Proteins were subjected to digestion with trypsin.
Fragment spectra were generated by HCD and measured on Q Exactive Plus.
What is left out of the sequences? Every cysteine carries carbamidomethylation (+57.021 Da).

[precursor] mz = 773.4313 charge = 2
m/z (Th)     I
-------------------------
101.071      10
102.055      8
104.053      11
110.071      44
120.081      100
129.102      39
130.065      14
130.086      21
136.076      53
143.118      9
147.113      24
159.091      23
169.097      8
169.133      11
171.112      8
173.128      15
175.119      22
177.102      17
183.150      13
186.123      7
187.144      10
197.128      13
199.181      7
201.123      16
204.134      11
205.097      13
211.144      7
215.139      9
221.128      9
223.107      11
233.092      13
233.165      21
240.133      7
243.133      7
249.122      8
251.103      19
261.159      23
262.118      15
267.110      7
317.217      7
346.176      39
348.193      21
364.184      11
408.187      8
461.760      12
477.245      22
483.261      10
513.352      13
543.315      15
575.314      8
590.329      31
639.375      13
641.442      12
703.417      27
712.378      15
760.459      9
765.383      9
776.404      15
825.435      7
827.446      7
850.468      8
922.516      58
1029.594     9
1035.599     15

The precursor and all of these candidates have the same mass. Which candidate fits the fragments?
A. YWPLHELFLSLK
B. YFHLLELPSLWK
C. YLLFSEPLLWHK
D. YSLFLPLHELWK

D; YSLFLPLHELWK. Match counts for b and y ions: 1 for A, 1 for B, 3 for C and 8 for D.

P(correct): 0.99
Peaks accounted for: y_1 at 147.113 | y_4 at 575.314 | y_5 at 712.378 | y_7 at 922.516 | y_7 2+ at 461.760 | y_8 at 1035.599 | b_2 at 251.103 | b_3 at 364.184 | y_1-H2O at 129.102 | y_1-NH3 at 130.086 | y_10-H2O 2+ at 639.375 | b_2-H2O at 233.092 | b_3-H2O at 346.176 | a_2 at 223.107 | int. SL-CO at 173.128 | int. LP-CO at 183.150 | int. SL at 201.123 | int. LP at 211.144 | int. EL-CO at 215.139 | int. LF-CO at 233.165 | int. EL at 243.133 | int. LF at 261.159 | int. HE at 267.110 | int. SLF at 348.193 | int. PLHE at 477.245 | int. PLHEL at 590.329 | int. PLHELW at 776.404 | imm E at 102.055 | imm H at 110.071 | imm F at 120.081 | imm Y at 136.076 | imm W at 159.091